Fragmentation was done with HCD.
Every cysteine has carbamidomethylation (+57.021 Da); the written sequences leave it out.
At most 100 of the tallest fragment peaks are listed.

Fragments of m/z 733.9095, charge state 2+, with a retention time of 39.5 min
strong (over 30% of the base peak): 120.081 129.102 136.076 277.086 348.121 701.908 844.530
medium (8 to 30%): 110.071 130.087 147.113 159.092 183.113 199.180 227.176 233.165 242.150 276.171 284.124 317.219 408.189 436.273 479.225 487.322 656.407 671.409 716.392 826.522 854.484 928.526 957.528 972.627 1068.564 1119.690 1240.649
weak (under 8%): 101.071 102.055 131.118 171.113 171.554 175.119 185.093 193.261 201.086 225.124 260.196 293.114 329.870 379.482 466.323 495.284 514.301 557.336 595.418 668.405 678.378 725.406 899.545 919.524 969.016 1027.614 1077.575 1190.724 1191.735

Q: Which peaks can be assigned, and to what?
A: 147.113 = y1 +K; 260.196 = y2 +L; 317.219 = y3 +G; 487.322 = y5 +GI; 844.530 = y8 +PFL; 972.627 = y9 +K; 1119.690 = y10 +F; 1190.724 = y11 +A; 277.086 = b2 +M[Oxidation]E; 348.121 = b3 +A; 129.102 = y1-H2O; 130.087 = y1-NH3; 284.124 = b3-CH4SO; 701.908 = precursor-CH4SO^2+; 725.406 = precursor-NH3^2+; 102.055 = immonium E; 120.081 = immonium F; 1191.735 = y11 isotope

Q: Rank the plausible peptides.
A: M[Oxidation]EAFKPFLGIGLK (99%)